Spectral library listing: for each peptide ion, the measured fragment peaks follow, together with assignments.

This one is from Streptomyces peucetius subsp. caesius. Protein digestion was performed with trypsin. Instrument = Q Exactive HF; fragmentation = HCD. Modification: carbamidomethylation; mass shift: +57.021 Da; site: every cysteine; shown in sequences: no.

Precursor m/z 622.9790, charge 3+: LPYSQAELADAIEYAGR
<pre>
129.1027(185)
136.0759(311) "Imm-Y"
143.1180(399)
158.0931(187) "y1-17"
159.0920(197)
169.0975(271)
171.1129(218)
173.1288(742)
175.1193(529) "y1"
200.1030(217)
201.1236(479)
215.1394(188)
228.1353(202)
232.1404(187) "y2"
243.1349(200)
246.1569(220)
251.1034(239)
272.1616(373)
303.1783(209) "y3"
371.2367(284)
386.2149(215)
466.2405(837) "y4"
476.2634(247)
565.3217(361)
577.2744(216) "y5-18"
595.2830(999) "y5"
612.3077(203)
636.3554(515)
650.3970(727)
651.3893(213)
708.3596(403) "y6"
729.4062(187)
735.4257(448)
789.3768(497) "b7"
848.5080(256)
867.4651(253)
894.4335(244) "y8"
919.5477(328)
1018.6155(198)
1217.7037(187)
</pre>
Estimated confidence: 0.99

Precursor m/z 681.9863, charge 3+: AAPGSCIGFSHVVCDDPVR
<pre>
155.0814(143)
169.1334(93)
175.1185(186) "y1"
183.1490(137)
197.1281(97)
211.1446(145)
224.9385(180)
242.1125(109) "internal-PGS"
301.1870(188)
301.5163(105)
312.1539(101) "internal-DPV"
371.2403(999) "y3"
402.1482(87)
411.5215(64)
440.2513(90)
458.2115(122)
463.2024(85)
472.2080(224)
486.2643(171) "y4"
521.7401(68)
553.3353(107)
572.1599(60)
626.3685(412)
673.8884(58)
699.3979(203)
719.3166(66)
761.3163(256) "y6"
812.4846(181)
860.3907(446) "y7"
874.8875(71)
902.9009(105) "y16(2+)"
903.4139(91)
940.5867(144)
943.4095(106)
959.4600(200) "y8"
1055.6105(215)
1154.6797(127)
1183.5448(98) "y10"
1387.6454(73) "y12"
1388.6530(76) "y12 M+1"
</pre>
Estimated confidence: 0.99

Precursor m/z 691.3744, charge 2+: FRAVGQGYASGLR
<pre>
101.0714(187) "Imm-Q"
110.0719(325)
115.0869(185)
120.0811(357) "Imm-F"
129.1026(355)
130.0868(153)
136.0759(280) "Imm-Y"
143.1181(146) "internal-AV-28"
147.1130(221)
158.0932(281) "y1-17"
166.0616(184)
169.1339(128)
171.1130(150) "internal-AV"
175.1194(999) "y1"
199.1811(489)
200.1395(133)
227.1757(159)
279.1456(280)
287.1506(659) "b2-17"
304.1765(267) "b2"
345.2152(234)
355.2346(163)
358.1872(329) "b3-17"
537.3336(138)
609.3240(147) "y12-17(2+)"
673.8558(193)
680.8400(213)
682.3619(355) "parent-18(2+)"
682.8643(378) "parent-17(2+)"
723.3803(261) "y7"
851.4431(173) "y8"
908.4554(550) "y9"
1004.4594(144)
1007.5254(265) "y10"
1078.5695(664) "y11"
1079.5522(258)
1094.5450(197) "b11"
1179.6183(280)
1180.6372(161)
1207.6320(148) "b12"
</pre>
Estimated confidence: 0.99

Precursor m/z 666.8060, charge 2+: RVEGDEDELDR
<pre>
113.6884(103)
116.0712(99)
157.1099(115) "y1-18"
169.1357(123)
173.7884(100)
175.1190(999) "y1"
199.1799(258)
212.1158(92)
224.2034(544)
227.1758(141)
241.1691(110)
249.2648(102)
256.1775(113) "b2"
301.5061(222)
307.1456(152)
314.1256(101)
385.2169(181) "b3"
532.2721(513) "y4"
540.2351(134) "b5-17"
557.2667(361) "b5"
658.2943(592) "parent-17(2+)"
776.3362(205) "y6"
801.3399(414) "b7"
930.3824(136) "b8"
948.3959(218) "y8"
1158.4894(256) "b10"
1159.4763(167) "y10-17"
1176.4857(127) "y10"
</pre>
Estimated confidence: 0.99

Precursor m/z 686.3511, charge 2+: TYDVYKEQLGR
<pre>
101.0713(68) "Imm-Q"
110.0717(60)
116.0710(67)
129.1024(346)
136.0758(281) "Imm-Y"
158.0927(61) "y1-17"
171.1127(90) "internal-LG"
175.1192(446) "y1"
187.1075(104)
199.1077(96)
227.1033(66)
232.1398(79) "y2"
237.1235(999) "a2"
265.1188(248) "b2"
279.0976(108) "internal-YD"
292.1655(72) "internal-YK"
299.1722(66) "internal-QLG"
304.1618(291)
326.1709(107)
380.1450(681) "b3"
401.7328(266)
447.2458(99) "y7(2+)"
451.2196(103) "a4"
473.2853(189) "y4"
479.2166(66) "b4"
496.7810(77) "y8(2+)"
554.2938(173) "y9(2+)"
571.3203(191)
602.3267(376) "y5"
635.8254(61) "y10(2+)"
650.8928(87)
672.3477(74)
730.4211(394) "y6"
802.4565(130)
884.4464(89)
893.4849(637) "y7"
992.5525(170) "y8"
1000.5573(148)
1067.5712(189)
1107.5801(412) "y9"
</pre>
Estimated confidence: 0.99